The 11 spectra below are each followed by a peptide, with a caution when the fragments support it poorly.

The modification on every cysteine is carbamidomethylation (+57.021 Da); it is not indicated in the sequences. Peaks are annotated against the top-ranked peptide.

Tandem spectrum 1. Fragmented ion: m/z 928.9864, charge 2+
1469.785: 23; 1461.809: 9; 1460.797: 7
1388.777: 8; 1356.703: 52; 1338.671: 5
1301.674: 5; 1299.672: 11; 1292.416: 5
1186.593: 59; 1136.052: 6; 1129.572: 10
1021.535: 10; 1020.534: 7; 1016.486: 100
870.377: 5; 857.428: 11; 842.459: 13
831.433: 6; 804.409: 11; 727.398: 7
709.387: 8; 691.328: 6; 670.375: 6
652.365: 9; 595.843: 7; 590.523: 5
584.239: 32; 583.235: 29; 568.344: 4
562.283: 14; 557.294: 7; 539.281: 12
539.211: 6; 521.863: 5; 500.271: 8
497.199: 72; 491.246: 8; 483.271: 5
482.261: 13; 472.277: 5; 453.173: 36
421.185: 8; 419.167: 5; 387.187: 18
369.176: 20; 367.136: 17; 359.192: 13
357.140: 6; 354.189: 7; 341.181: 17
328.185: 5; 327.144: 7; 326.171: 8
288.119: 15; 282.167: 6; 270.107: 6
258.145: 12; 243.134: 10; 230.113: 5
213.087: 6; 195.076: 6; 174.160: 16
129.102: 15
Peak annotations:
y4	491.246
y5	562.283
y6	691.328
y7	804.409
y9	1016.486
y10	1129.572
y11	1186.593
y12	1299.672
y13	1356.703
y14	1469.785
b3	288.119
b4	387.187
b5	500.271
b6	557.294
b7	670.375
b8	727.398
y1-H2O	129.102
y2-H2O	258.145
b2-H2O	213.087
b3-H2O	270.107
b4-H2O	369.176
b5-H2O	482.261
b6-H2O	539.281
b7-H2O	652.365
b8-H2O	709.387
a4	359.192
a5	472.277
int LE	243.134
int LPD	326.171
Proposed peptide: ETGVLGLGLPDLEATNEK picked at isotope +1 (very strong, 99%)
Formula: C80H134N20O30 | Source protein: candidapepsin (CPAR2_701890, G8BKB2)

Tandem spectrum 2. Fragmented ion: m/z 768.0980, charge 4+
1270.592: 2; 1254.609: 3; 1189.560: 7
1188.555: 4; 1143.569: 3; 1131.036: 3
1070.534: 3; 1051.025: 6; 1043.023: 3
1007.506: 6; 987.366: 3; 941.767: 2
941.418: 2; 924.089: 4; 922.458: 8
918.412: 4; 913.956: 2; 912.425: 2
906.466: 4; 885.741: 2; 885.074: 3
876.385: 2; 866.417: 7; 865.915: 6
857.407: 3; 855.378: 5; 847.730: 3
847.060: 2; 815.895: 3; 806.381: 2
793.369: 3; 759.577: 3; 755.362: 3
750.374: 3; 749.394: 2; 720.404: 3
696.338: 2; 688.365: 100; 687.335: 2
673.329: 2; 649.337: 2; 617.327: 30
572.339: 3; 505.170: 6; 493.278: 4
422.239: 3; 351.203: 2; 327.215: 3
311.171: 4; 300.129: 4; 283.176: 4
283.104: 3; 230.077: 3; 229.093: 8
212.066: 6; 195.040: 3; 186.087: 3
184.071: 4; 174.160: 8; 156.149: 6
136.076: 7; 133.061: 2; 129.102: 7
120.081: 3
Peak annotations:
y3	351.203
y4	422.239
y5	493.278
y7	720.404
y9	906.466
y12	1254.609
y13++	696.338
y16++	865.915
y17++	922.458
y19++	1007.506
y20++	1051.025
y21++	1131.036
y22++	1188.555
y23+++	847.060
y24+++	885.074
b2	229.093
b3	300.129
y1-H2O	129.102
y13-H2O++	687.335
y15-H2O++	806.381
y16-NH3++	857.407
b2-NH3	212.066
b3-NH3	283.104
imm F	120.081
imm Y	136.076
y16++ 13C	866.417
Proposed peptide: NNADNYDCSGILTHTHGQYGENLAAGFK picked at isotope +2 (very strong, 99%)
Formula: C130H191N39O46S | Source protein: SCP domain-containing protein (A0AAJ8VZ86)

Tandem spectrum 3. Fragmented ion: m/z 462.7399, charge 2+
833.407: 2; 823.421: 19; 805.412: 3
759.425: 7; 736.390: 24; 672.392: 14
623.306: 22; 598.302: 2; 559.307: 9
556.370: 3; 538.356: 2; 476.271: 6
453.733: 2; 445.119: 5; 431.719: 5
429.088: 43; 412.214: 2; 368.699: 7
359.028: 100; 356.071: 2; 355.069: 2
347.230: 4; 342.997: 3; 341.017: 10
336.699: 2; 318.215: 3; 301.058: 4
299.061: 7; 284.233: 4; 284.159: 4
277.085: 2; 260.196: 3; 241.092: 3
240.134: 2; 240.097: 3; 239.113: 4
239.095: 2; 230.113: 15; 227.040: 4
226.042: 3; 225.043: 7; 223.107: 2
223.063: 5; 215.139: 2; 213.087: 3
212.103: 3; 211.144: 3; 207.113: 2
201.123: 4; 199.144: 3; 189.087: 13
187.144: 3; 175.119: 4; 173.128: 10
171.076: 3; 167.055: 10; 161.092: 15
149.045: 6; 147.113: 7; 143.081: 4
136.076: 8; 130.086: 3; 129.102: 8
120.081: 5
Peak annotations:
y1	147.113
y2	260.196
y3	347.230
y4	476.271
y5	623.306
y6	736.390
y6++	368.699
y7	823.421
y7++	412.214
b2	189.087
y1-H2O	129.102
y1-NH3	130.086
y5-CH4SO	559.307
y6-CH4SO	672.392
y6-CH4SO++	336.699
y7-CH4SO	759.425
y7-H2O	805.412
b2-H2O	171.076
b3-H2O	284.159
a2	161.092
parent-H2O++	453.733
Proposed peptide: TSLM(ox)ESLK (very strong, 99%)
Formula: C38H69N9O15S

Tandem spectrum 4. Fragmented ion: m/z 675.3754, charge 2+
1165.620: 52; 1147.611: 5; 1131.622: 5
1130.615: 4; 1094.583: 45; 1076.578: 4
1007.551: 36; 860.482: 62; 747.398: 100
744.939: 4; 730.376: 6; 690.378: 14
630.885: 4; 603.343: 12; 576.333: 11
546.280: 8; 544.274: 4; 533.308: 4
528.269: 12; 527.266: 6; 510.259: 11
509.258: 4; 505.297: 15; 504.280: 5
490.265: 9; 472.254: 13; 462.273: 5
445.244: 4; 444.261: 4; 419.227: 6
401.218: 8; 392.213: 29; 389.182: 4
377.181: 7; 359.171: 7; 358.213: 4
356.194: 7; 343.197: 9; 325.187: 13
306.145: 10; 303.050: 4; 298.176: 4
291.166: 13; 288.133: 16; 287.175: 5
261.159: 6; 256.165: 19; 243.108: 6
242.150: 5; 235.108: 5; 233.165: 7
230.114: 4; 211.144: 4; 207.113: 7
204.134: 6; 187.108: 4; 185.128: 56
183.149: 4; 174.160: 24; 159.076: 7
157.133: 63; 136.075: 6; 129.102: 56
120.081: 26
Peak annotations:
y2	204.134
y3	291.166
y4	392.213
y5	505.297
y6	576.333
y7	690.378
y8	747.398
y9	860.482
y10	1007.551
y10++	504.280
y11	1094.583
y12	1165.620
b2	185.128
b3	256.165
b4	343.197
b5	490.265
b6	603.343
y1-H2O	129.102
y2-NH3	187.108
y8-NH3	730.376
y11-H2O	1076.578
y12-H2O	1147.611
b4-H2O	325.187
b5-H2O	472.254
a2	157.133
a5	462.273
int AS	159.076
int SF-CO	207.113
int FL-CO	233.165
int SF	235.108
int GNA	243.108
int FL	261.159
int ASF-H2O	288.133
int ASF	306.145
int LGNA	356.194
int IASF	419.227
imm F	120.081
Proposed peptide: AIASFLGNALTSGK (very strong, 99%)
Formula: C60H100N16O19 | Source protein: Opaque-phase-specific protein OP4 (CPAR2_801850, G8BBX0)

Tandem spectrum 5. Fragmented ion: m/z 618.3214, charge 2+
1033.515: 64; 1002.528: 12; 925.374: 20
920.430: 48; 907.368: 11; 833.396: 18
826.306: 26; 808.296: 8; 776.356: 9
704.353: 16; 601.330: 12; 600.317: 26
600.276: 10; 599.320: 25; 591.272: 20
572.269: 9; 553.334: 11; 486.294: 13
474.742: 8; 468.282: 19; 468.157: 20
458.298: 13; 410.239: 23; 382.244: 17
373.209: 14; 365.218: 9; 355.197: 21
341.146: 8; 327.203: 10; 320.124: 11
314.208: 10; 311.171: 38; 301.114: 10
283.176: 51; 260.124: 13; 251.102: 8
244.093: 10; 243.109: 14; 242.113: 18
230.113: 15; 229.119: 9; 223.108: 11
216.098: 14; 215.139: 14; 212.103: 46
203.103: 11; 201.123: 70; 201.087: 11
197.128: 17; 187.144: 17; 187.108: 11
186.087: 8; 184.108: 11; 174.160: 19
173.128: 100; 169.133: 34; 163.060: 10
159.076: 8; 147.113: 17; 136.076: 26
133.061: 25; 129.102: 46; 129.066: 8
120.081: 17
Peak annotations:
y1	147.113
y5	591.272
y6	704.353
y7	833.396
y8	920.430
y9	1033.515
b2	201.123
b3	314.208
y1-H2O	129.102
a2	173.128
Proposed peptide: TVLSEIDNNTK picked at isotope +2 (very strong, 99%)
Formula: C51H88N14O21 | Source protein: Protein YOP1 (CPAR2_805730, G8BAF1)

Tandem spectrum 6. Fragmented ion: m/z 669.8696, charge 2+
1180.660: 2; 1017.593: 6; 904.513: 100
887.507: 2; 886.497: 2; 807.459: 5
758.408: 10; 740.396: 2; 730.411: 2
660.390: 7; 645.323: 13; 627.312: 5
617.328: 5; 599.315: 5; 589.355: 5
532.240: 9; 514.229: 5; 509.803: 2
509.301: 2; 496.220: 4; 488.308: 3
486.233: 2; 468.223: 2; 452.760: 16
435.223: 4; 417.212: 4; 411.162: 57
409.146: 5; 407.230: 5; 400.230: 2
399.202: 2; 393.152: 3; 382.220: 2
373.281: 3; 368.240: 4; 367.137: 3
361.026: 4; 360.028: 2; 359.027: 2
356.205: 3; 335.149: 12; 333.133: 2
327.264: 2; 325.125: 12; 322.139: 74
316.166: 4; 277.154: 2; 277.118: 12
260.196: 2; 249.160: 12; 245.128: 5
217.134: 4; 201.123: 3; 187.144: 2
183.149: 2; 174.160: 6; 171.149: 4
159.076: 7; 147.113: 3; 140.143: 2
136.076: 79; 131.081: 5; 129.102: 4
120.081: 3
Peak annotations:
y1	147.113
y2	260.196
y3	373.281
y4	488.308
y5	589.355
y6	660.390
y7	807.459
y8	904.513
y8++	452.760
y9	1017.593
y9++	509.301
y10	1180.660
b2	159.076
b3	322.139
b4	435.223
y1-H2O	129.102
y8-H2O	886.497
b4-H2O	417.212
a2	131.081
a4	407.230
int PF-CO	217.134
int PF	245.128
int YI-CO	249.160
int YI	277.154
int PFA	316.166
int PFATD	532.240
int PFATDL	645.323
imm F	120.081
imm Y	136.076
y9++ 13C	509.803
Proposed peptide: SAYIPFATDLIK (very strong, 99%)
Formula: C64H99N13O18 | Source protein: Opaque-phase-specific protein OP4 (CPAR2_107330, G8B8B3)

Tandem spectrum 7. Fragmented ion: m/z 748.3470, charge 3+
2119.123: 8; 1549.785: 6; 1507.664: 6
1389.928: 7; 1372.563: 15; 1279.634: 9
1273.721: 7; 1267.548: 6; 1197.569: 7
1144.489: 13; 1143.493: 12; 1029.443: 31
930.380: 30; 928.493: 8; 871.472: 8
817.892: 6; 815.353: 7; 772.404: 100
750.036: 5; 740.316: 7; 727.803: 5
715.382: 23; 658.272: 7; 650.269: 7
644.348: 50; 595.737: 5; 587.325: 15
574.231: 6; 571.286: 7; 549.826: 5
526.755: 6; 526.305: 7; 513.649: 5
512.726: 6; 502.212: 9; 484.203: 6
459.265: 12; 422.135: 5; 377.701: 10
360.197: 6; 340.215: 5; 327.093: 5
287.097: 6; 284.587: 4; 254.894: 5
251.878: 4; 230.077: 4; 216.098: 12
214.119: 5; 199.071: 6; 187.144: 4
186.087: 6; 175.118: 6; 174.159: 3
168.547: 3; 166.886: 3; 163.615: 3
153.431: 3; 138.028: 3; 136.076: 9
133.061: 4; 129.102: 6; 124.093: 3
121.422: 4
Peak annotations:
y1	175.118
y5	459.265
y7	587.325
y8	644.348
y9	715.382
y10	772.404
y11	871.472
y12	928.493
b5	571.286
b7	815.353
b8	930.380
b9	1029.443
b10	1143.493
b12++	658.272
b13	1372.563
y15-NH3	1197.569
b14-NH3++	727.803
int GAG	186.087
int VN	214.119
int NN(deam)	230.077
int NN(deam)G	287.097
b10 13C	1144.489
Proposed peptide: AEVRDEDDVNN(deam)GGVGAGGAGGGIR (moderate, 75%); or AEVRDEDDVN(deam)NGGVGAGGAGGGIR (very weak, 20%)
Source protein: Uncharacterized protein (CPAR2_602600, G8B5E9)

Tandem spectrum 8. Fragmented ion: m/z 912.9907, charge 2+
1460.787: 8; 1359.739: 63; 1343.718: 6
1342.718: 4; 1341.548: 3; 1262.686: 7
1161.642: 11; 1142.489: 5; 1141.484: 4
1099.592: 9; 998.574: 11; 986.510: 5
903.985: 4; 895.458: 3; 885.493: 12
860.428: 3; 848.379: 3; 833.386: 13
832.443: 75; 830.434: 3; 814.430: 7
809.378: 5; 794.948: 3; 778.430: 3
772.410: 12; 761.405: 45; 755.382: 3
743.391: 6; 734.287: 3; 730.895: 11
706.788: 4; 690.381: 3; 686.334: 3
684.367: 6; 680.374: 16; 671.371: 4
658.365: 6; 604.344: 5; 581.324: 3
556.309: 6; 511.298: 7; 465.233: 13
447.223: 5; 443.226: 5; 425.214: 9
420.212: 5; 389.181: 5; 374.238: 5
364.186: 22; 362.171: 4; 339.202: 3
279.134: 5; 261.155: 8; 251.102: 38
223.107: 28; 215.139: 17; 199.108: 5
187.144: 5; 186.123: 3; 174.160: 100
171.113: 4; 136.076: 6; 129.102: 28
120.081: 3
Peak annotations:
y2	261.155
y3	374.238
y4	511.298
y5	658.365
y6	772.410
y7	885.493
y8	998.574
y9	1161.642
y9++	581.324
y10	1262.686
y11	1359.739
y11++	680.374
y12	1460.787
y12++	730.895
b2	251.102
b3	364.186
b4	465.233
y1-H2O	129.102
y6-NH3	755.382
y11-NH3	1342.718
y11-H2O++	671.371
y13-H2O++	778.430
b4-H2O	447.223
b14-H2O++	830.434
a2	223.107
int TP-CO	171.113
int LT-CO	187.144
int TP	199.108
int LT	215.139
int PTY	362.171
imm F	120.081
imm Y	136.076
y11-NH3 13C	1343.718
Proposed peptide: SYLTPTYLINFHLNK picked at isotope +1 (very strong, 99%)
Formula: C87H130N20O23 | Source protein: MARVEL domain-containing protein (CPAR2_807950, G8BB22)

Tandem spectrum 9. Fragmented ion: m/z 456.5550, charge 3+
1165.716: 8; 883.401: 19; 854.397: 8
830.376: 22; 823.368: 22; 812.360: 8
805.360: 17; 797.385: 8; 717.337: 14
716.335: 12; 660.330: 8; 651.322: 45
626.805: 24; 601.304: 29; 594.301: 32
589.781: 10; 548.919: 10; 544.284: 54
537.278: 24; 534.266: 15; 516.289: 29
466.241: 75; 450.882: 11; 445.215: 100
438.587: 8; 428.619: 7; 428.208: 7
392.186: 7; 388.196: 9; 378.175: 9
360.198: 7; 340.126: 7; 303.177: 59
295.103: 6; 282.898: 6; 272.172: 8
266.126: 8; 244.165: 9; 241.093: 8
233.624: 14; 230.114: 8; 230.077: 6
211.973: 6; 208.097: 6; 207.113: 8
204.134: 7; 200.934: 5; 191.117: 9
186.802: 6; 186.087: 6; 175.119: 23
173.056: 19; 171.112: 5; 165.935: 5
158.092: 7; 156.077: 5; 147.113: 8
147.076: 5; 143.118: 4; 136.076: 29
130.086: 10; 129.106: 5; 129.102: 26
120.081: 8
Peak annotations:
y1	175.119
y3	303.177
y4	466.241
y4++	233.624
y5	537.278
y6	594.301
y7	651.322
y9	823.368
b4	388.196
b5	445.215
b6	544.284
b7	601.304
b8	716.335
b10	830.376
y1-NH3	158.092
y9-H2O	805.360
b4-NH3++	186.087
b9-H2O++	378.175
b10-H2O	812.360
b11-H2O	883.401
a4	360.198
a6	516.289
int GD	173.056
int GDG	230.077
imm Y	136.076
b8 13C	717.337
Proposed peptide: RSGSGVGDGGAYGAR picked at isotope +1 (very strong, 99%)
Formula: C54H87N21O21 | Source protein: Uncharacterized protein (CPAR2_301150, G8B927)

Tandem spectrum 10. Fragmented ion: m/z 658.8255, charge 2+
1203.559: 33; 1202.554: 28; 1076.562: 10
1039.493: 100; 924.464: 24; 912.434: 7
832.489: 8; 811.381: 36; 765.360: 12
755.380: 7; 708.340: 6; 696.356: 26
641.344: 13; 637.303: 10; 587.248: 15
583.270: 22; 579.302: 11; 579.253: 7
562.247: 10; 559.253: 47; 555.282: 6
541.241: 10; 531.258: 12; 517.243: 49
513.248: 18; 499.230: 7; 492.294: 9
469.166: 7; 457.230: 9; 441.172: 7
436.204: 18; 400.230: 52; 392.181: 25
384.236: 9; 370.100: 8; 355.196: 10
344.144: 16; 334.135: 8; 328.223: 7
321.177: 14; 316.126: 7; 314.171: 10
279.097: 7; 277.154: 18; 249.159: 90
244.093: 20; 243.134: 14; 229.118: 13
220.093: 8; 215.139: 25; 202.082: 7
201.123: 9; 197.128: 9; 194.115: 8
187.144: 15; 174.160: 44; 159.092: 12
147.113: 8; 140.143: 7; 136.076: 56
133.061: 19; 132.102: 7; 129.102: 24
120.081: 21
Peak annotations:
y1	147.113
y3	321.177
y4	436.204
y5	583.270
y6	696.356
y7	811.381
y8	924.464
y9	1039.493
y10	1202.554
b2	277.154
b3	392.181
y1-H2O	129.102
a2	249.159
int DI-CO	201.123
int DI	229.118
int YD	279.097
int DID	344.144
int DIDL	457.230
imm F	120.081
imm Y	136.076
y10 13C	1203.559
Proposed peptide: IYDIDLFDSSK picked at isotope +1 (very strong, 99%)
Formula: C60H90N12O21 | Source protein: alpha-galactosidase (CPAR2_300570, G8B8W9)

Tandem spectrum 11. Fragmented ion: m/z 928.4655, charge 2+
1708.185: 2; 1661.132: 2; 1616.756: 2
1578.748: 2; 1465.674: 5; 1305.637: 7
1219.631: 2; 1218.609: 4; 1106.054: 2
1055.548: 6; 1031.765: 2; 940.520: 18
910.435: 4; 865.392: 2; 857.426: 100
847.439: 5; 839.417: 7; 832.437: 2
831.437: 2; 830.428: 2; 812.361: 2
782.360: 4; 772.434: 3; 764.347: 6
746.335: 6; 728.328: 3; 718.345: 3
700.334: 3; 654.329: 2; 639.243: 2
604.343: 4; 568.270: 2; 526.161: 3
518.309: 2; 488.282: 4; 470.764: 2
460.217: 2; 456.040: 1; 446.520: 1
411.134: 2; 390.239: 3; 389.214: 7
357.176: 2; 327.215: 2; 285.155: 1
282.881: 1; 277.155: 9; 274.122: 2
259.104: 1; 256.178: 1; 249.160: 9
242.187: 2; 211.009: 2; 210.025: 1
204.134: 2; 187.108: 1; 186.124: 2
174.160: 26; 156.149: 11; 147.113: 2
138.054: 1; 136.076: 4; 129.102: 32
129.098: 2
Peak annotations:
y1	147.113
y2	204.134
y4	389.214
y5	488.282
y8	772.434
y10	940.520
y10++	470.764
y11	1055.548
y12	1218.609
y13	1305.637
y14	1465.674
y15	1578.748
b2	277.155
b3	390.239
y1-H2O	129.102
y2-H2O	186.124
y2-NH3	187.108
b6-H2O	782.360
a2	249.160
int GNI	285.155
int CSY	411.134
int CSYD	526.161
imm Y	136.076
Proposed peptide: YIICSYDPAGNIVGQGK picked at isotope +1 (strong, 90%)
Formula: C82H127N21O26S | Source protein: SCP domain-containing protein (CPAR2_208800, G8BD89)

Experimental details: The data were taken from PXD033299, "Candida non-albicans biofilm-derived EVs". This one is from Lodderomyces parapsilosis CDC317. The study characterises extracellular vesicles released by biofilms of three non-albicans Candida species, including their size and protein cargo and their effects on macrophage-like cells and antifungal resistance. This dataset holds the proteome of EVs from a 48 h Candida parapsilosis biofilm grown in RPMI 1640. Conditions of this sample: strain: CDC 317 (ATCC MYA-4646); material: biofilm-derived extracellular vesicles; medium: RPMI 1640; time: 48 h biofilm; setting: biofilm in roller bottles, 37 °C. Proteolysis: trypsin. Mass spectrometer: Q Exactive.